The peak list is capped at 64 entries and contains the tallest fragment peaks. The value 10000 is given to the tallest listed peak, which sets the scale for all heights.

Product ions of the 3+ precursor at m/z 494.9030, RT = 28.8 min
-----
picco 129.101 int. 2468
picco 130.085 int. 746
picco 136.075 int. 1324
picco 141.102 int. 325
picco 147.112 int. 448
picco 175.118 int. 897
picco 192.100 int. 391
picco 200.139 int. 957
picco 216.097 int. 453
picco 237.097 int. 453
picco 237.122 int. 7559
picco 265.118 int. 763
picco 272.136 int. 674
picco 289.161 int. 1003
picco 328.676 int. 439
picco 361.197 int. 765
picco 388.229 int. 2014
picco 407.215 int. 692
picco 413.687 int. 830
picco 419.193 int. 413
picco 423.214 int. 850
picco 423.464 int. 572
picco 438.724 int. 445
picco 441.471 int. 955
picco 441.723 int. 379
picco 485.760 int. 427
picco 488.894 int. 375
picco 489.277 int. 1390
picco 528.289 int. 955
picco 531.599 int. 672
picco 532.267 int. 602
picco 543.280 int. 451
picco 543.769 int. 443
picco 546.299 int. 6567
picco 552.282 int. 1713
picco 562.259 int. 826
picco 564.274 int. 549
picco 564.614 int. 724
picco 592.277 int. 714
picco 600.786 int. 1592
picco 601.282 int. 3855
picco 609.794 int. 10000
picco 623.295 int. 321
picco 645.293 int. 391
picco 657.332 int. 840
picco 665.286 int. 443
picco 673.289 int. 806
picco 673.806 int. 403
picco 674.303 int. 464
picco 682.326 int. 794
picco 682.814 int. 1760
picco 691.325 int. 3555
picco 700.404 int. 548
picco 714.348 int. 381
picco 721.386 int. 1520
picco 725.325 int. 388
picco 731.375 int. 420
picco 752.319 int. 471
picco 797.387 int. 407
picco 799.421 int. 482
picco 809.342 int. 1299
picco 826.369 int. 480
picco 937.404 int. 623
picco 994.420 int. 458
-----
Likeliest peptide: TYDRESGQGTVNR - 99%
Molecular formula: C59H95N21O24
Bond coverage: 11 of 12
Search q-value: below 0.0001
Protein: ABC transporter substrate-binding protein (WMQ36_10995, A0ABV1D549)
Position in protein: 459-471
Neutral mass: 1481.687 Da
Peak identities:
immonium Y	136.075
y1	175.118
a2	237.122
b2	265.118
y2-NH3	272.136
y2	289.161
y6-H2O²⁺	328.676
y3	388.229
p-H2O³⁺	488.894
y4	489.277
y5-H2O	528.289
y10-H2O²⁺	543.280
y10-NH3²⁺	543.769
y5	546.299
y10²⁺	552.282
y11-H2O²⁺	600.786
y11-NH3²⁺	601.282
y11²⁺	609.794
y6-NH3	657.332
b5	665.286
y12-H2O²⁺	682.326
y12-NH3²⁺	682.814
y12²⁺	691.325
y7-NH3	714.348
y7	731.375
b6	752.319
b7	809.342
b8	937.404
b9	994.420

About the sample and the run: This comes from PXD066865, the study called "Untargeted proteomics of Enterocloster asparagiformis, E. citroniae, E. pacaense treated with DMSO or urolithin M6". The sample: material: cell lysate; treatment: vehicle (DMSO); time: 4 h. The proteins had been digested by trypsin. Instrument used: Orbitrap Fusion.